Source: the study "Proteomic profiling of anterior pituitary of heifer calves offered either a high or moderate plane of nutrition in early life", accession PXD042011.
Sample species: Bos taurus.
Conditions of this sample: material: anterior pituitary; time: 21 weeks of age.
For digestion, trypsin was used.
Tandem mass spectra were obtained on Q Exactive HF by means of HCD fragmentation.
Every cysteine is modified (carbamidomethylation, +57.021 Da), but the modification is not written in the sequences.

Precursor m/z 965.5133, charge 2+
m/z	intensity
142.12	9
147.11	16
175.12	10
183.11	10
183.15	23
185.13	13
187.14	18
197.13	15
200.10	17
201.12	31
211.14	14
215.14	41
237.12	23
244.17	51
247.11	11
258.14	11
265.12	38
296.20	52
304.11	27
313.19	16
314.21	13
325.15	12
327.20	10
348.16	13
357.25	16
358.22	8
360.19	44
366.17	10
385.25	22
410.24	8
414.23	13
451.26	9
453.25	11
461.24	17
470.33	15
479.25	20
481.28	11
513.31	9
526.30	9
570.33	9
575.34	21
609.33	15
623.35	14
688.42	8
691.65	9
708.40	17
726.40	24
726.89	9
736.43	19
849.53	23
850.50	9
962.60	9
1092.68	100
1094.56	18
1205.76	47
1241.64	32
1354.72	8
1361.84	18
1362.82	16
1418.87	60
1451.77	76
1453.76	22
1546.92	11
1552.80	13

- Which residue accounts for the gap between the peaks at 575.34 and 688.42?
  For a gap of 113.08, the match is leucine or isoleucine (L/I), with residue mass 113.08.

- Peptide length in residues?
  It contains 16 residues.

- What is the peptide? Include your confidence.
  LTYTPIFNEYISLVEK 99%

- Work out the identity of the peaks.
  {"147.11": "y1", "187.14": "a2", "197.13": "b2-H2O", "215.14": "b2", "258.14": "y2-H2O", "348.16": "internal TYT-H2O", "360.19": "b3-H2O", "366.17": "internal TYT", "461.24": "b4-H2O", "479.25": "b4", "575.34": "y5", "688.42": "y6", "726.40": "y12^2", "1094.56": "y9", "1241.64": "y10", "1354.72": "y11", "1451.77": "y12", "1552.80": "y13"}
Probably mixed in: VTIAQGGVLPNIQAVLLPK (2+), giving b2 201.12, y2 244.17, b3 314.21, y3 357.25, y4 470.33, y10 1092.68, y11 1205.76, y13 1361.84, y14 1418.87, y15 1546.92